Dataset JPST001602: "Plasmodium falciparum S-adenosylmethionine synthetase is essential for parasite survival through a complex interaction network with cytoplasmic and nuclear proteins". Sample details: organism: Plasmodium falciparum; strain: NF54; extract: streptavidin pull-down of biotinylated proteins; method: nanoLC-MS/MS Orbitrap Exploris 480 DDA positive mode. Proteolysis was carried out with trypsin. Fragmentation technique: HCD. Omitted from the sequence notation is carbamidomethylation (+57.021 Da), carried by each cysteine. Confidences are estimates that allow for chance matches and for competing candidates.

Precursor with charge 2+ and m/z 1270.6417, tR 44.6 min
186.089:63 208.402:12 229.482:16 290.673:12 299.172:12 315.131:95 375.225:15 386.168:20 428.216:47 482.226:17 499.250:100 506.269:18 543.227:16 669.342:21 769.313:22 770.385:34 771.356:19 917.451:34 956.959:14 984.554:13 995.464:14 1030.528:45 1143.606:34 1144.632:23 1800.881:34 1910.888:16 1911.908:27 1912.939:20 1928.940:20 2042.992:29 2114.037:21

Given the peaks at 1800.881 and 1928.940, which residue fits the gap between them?
The step is 128.059; glutamine (Q) has residue mass 128.059 and matches it.

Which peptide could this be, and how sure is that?
NAEIAIQSNNDNIILFTYMLDK
Chance of being right: 99%

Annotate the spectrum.
499.250,b5
315.131,b3
186.089,b2
428.216,b4
1030.528,y8
917.451,y7
1143.606,y9
770.385,y6
1800.881,y15
1911.908,y16-NH3
1928.940,y16
506.269,y4
482.226,b5-NH3
543.227,FTYM internal
375.225,y3

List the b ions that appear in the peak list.
b2, b3, b4 and b5.

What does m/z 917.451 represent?
At m/z 917.451: y7, corresponding to the last 7 residues (FTYMLDK), charge 1+.

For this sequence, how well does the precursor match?
The theoretical m/z is 1270.6387, which gives an error of +2.4 ppm.